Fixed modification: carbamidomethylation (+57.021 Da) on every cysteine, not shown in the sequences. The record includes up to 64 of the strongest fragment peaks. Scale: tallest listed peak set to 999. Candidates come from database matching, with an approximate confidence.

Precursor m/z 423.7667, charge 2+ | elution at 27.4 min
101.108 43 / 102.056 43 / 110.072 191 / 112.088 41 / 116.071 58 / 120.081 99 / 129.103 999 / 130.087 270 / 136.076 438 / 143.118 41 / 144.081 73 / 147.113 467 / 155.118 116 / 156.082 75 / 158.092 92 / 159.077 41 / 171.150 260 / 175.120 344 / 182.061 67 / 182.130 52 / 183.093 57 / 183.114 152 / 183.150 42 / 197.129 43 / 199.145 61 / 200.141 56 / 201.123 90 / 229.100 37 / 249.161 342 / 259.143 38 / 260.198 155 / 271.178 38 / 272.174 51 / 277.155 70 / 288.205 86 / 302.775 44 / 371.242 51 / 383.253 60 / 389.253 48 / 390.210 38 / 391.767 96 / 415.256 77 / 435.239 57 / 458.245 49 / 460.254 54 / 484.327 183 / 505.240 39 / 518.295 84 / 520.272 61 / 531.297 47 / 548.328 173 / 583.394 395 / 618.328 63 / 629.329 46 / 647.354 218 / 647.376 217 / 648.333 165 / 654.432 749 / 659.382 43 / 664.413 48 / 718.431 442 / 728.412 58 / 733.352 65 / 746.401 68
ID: KAVLM(ox)IR
Probability correct: 99%
Alternatives: none
Modified residues: oxidation on M5 | Formula: C37H71N11O9S | Theoretical neutral mass: 845.5157 Da | Precursor error: +3.7 ppm | Bonds covered: 6 of 6 | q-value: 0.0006 | Order not shown by the fragments: none
Identified fragments: y1 at 175.120 | y2 at 288.205 | y3 at 435.239 | y4 at 548.328 | y6 at 718.431 | b2 at 200.141 | y1-NH3 at 158.092 | y2-NH3 at 271.178 | y3-CH4SO at 371.242 | y4-CH4SO at 484.327 | y4-NH3 at 531.297 | y5-CH4SO at 583.394 | y6-CH4SO at 654.432 | b2-H2O at 182.130 | b2-NH3 at 183.114 | a1 at 101.108 | precursor-CH4SO(2+) at 391.767 | precursor-NH3(2+) at 415.256 | R-NH3 immonium at 112.088

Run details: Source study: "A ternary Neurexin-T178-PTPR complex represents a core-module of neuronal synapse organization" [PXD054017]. The study covers Mus musculus and Rattus norvegicus. Proteolysis was carried out with trypsin. Peptide fragmentation: HCD.